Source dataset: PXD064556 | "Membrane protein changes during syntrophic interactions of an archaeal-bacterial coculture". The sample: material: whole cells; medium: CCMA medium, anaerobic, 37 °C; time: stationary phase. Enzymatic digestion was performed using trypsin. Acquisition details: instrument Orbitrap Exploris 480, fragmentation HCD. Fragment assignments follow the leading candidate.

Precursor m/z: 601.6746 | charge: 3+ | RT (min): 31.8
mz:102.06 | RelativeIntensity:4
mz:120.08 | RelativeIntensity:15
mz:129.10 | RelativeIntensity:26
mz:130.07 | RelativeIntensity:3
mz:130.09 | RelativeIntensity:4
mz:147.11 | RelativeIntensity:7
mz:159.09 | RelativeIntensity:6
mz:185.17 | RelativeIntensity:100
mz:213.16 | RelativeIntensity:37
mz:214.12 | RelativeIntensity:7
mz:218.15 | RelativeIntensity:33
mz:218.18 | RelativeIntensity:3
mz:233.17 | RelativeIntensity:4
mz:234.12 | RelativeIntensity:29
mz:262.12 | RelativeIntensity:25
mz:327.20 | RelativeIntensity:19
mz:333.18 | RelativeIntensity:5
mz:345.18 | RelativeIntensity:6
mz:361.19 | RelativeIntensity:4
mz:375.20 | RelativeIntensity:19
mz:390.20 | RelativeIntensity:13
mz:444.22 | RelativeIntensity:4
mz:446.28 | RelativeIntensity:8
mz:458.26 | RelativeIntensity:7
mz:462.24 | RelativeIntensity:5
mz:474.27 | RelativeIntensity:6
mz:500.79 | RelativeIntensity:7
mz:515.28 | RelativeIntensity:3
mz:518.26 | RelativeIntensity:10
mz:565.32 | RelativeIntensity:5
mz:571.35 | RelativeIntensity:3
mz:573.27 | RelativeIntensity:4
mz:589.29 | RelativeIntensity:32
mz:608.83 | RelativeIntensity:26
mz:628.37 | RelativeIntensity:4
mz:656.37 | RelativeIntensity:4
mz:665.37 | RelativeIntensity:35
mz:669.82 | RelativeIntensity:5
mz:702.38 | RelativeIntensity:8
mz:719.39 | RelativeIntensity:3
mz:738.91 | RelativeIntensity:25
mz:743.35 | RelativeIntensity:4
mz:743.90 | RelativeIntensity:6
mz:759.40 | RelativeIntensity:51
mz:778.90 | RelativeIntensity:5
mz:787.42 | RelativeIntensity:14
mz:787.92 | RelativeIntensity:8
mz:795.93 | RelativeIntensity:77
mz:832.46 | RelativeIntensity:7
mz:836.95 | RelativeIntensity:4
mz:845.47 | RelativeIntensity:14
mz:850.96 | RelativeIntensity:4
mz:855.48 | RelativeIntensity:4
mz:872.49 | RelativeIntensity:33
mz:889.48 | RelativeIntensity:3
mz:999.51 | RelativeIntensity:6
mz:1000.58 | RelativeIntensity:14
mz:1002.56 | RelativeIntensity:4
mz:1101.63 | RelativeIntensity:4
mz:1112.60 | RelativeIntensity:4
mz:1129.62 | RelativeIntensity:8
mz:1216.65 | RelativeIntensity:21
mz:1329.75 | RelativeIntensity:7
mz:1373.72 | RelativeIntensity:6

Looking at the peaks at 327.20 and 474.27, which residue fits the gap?
Spacing 147.07 -> phenylalanine (F), residue mass 147.07.

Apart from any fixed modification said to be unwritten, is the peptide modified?
The answer is no.

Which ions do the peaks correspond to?
imm(E) at 102.06, imm(F) at 120.08, y1-H2O+ at 129.10, y1-NH3+ at 130.09, y1+ at 147.11, a2+ at 185.17, b2+ at 213.16, internal-VN at 214.12, y2+ at 218.15, internal-NF-CO at 234.12, internal-NF at 262.12, b3+ at 327.20, y3+ at 333.18, internal-SEK at 345.18, internal-VNF at 361.19, internal-NFL at 375.20, y4+ at 390.20, a4+ at 446.28, internal-LSEK at 458.26, internal-NFLS at 462.24, b4+ at 474.27, y10++ at 500.79, y5+ at 518.26, y11++ at 565.32, y6+ at 589.29, y12++ at 608.83, y13++ at 665.37, y7+ at 702.38, y14++ at 738.91, y8+ at 759.40, y15-NH3++ at 787.42, y15++ at 795.93, y16-NH3++ at 836.95, y16++ at 845.47, y9+ at 872.49, y10+ at 1000.58, b10+ at 1101.63, y11-NH3+ at 1112.60, y11+ at 1129.62, y12+ at 1216.65, y13+ at 1329.75

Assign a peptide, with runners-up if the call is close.
- LVNFLSEKLGIAQGDAK: 0.99

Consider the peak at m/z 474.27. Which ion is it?
m/z 474.27, ion b4+, the first 4 residues (LVNF), charge 1+.

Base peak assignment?
The peak at m/z 185.17 belongs to a2+, i.e. the first 2 residues (LV), charge 1+, minus CO.

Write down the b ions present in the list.
b2, b3, b4 and b10.